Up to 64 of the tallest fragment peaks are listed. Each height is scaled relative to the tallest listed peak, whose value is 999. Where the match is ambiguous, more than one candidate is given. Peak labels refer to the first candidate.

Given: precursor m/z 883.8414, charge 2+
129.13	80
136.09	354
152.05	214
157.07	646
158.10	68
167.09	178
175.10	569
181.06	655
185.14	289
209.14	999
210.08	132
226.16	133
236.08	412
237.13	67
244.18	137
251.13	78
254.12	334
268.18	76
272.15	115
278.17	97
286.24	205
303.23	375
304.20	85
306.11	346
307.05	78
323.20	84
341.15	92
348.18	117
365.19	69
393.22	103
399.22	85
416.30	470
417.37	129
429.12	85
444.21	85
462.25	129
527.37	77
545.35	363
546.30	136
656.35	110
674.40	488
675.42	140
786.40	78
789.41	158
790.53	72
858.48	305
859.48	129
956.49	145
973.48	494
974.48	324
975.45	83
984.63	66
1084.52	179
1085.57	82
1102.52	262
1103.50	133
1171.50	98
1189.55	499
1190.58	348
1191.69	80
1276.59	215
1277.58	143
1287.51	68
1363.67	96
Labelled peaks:
ion	m/z
y1-H2O	157.07
y1	175.10
a2	181.06
b2	209.14
a3	278.17
y2-NH3	286.24
y2	303.23
b3	306.11
a4	365.19
b4	393.22
y3-NH3	399.22
y3	416.30
y3 M+1	417.37
b5-H2O	462.25
y4-H2O	527.37
y4	545.35
y4 M+1	546.30
y5-H2O	656.35
y5	674.40
y5 M+1	675.42
y6	789.41
y6 M+1	790.53
y7-H3PO4	858.48
y7-H3PO4 M+1	859.48
y7	956.49
y8-H3PO4	973.48
y8-H3PO4 M+1	974.48
y9-H3PO4	1102.52
y9-H3PO4 M+1	1103.50
y10-H3PO4	1189.55
y10-H3PO4 M+1	1190.58
y11-H3PO4	1276.59
y11-H3PO4 M+1	1277.58
y10	1287.51
y12-H3PO4	1363.67
Assignment: [Gln->pyro-Glu]-QPPSSSEDS[Phospho]DEELQR, 98%
Mods: cyclisation to pyroglutamate on the N-terminus and phosphorylation on S9
Calculated monoisotopic mass: 1765.6680 Da
Error: +0.1 ppm
Intensity explained: 71%
Bonds covered: 11 of 14
From protein: Protein CUSTOS (Custos, Q3UY34)
Protein positions: 147-161
Species: Mus musculus
Residues the ladder does not order: Q1-P2, S6-D8

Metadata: The specimen is from Mus musculus. Instrument: Orbitrap Fusion Lumos. Expect fragment mass errors of up to 0.5 m/z.